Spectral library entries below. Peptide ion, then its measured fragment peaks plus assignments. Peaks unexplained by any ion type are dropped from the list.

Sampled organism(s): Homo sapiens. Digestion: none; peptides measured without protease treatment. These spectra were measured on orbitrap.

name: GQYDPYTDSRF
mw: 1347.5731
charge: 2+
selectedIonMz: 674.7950
mz: [120.081, 136.075, 158.092, 169.060, 186.087, 233.128, 261.123, 279.096, 332.123, 349.151, 409.219, 447.151, 464.175, 477.195, 524.243, 625.295, 720.333, 788.355, 867.402, 868.390, 885.409, 1000.436, 1163.502]
rel: [2.5, 8.8, 1.8, 16.6, 32.9, 2.8, 1.4, 1.4, 1.3, 2.1, 15.6, 2.8, 1.4, 1.5, 2.0, 8.2, 1.0, 7.9, 3.8, 2.6, 100.0, 11.4, 9.5]
ann: ["F immonium", "Y immonium", "a2", "b2-NH3", "b2", "internal PY-CO", "internal PY", "internal YD", "b3-NH3", "b3", "y3", "b4-NH3", "b4", "internal DPYT", "y4", "y5", "internal PYTDSR", "y6", "y7-H2O", "y7-NH3", "y7", "y8", "y9"]
Reliability: 0.99